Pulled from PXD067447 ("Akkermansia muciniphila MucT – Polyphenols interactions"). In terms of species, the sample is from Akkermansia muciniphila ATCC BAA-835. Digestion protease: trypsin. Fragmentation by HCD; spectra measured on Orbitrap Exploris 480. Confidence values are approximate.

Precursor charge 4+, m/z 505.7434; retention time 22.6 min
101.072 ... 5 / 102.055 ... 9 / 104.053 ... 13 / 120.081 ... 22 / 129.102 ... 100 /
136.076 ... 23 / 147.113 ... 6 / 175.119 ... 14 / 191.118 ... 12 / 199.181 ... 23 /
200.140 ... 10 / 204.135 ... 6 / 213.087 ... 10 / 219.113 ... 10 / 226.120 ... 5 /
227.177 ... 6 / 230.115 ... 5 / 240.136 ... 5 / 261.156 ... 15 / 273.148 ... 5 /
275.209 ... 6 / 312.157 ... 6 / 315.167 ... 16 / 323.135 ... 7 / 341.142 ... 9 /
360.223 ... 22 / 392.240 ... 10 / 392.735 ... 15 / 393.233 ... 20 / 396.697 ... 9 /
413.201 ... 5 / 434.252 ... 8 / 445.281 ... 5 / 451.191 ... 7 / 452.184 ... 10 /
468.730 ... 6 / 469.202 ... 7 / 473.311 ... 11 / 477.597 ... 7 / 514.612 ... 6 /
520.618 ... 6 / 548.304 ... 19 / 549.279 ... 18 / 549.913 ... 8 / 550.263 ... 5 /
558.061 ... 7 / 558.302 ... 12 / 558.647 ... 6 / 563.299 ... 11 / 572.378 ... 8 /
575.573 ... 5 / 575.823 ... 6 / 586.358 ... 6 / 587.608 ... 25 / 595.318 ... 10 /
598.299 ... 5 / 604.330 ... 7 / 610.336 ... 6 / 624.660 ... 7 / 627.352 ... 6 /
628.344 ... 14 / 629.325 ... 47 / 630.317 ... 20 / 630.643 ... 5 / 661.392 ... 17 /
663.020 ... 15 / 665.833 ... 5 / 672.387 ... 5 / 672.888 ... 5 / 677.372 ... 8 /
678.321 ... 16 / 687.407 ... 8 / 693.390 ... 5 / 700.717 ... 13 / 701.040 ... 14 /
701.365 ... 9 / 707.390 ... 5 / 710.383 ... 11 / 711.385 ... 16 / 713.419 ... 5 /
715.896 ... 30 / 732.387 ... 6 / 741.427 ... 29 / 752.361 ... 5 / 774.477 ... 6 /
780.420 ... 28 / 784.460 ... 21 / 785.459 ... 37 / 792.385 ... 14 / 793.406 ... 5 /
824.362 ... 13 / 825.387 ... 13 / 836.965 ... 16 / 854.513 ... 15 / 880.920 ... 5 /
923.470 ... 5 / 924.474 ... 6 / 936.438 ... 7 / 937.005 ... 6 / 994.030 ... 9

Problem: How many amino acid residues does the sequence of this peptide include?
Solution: It contains 16 residues.

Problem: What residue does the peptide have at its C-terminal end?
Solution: It is arginine (R).

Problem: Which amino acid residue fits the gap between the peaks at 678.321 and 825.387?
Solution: The peaks are 147.066 apart, matching phenylalanine (F) with residue mass 147.068.

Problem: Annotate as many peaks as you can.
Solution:
| m/z | ion |
|---|---|
| 175.119 | y1+ |
| 434.252 | y3+ |
| 563.299 | y4+ |
| 678.321 | y5+ |
| 825.387 | y6+ |
| 413.201 | y6++ |
| 824.362 | y13++ |
| 549.913 | y13+++ |
| 880.920 | y14++ |
| 587.608 | y14+++ |
| 630.317 | y15+++ |
| 273.148 | y4-H2O++ |
| 936.438 | y15-NH3++ |
| 102.055 | imm. E |
| 104.053 | imm. M |
| 120.081 | imm. F |
| 136.076 | imm. Y |

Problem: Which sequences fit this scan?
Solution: MKIYRPSDTCFDEMKR (confidence 0.99)
Probably co-isolated: EGATQKIPDVIVGGK, 3+, precursor 504.62. Ions: y1+ 147.113, y2+ 204.135, y3+ 261.156, y4+ 360.223, y5+ 473.311, y6+ 572.378, y7+ 687.407, y8+ 784.460